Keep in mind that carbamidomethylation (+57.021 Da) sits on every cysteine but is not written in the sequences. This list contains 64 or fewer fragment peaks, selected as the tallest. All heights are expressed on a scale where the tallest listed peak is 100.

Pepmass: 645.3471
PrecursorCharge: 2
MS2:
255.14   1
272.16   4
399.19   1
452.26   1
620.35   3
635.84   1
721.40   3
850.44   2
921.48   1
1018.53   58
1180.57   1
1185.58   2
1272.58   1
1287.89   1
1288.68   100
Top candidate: AK(lac)PAETPAPAHK
Estimated probability: 0.85
Other contenders: anything else (confidence 0.15)
Formula: C57H92N16O18
Matched intensity: 40%
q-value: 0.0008
Observed mass: 1288.680 Da
Assigned peaks:
mz,ion
255.14,b(2)-NH3
272.16,b(2)
399.19,int PAET
620.35,y(6)
721.40,y(7)
850.44,y(8)
921.48,y(9)
1018.53,y(10)

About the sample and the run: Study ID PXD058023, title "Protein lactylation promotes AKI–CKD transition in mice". Sample origin: Mus musculus. Conditions of this sample: material: kidney. Proteins were proteolysed with trypsin. Measurements were performed with timsTOF Pro as the instrument. Fragment m/z values are singly charged equivalents where a charge could be assigned, and as recorded otherwise.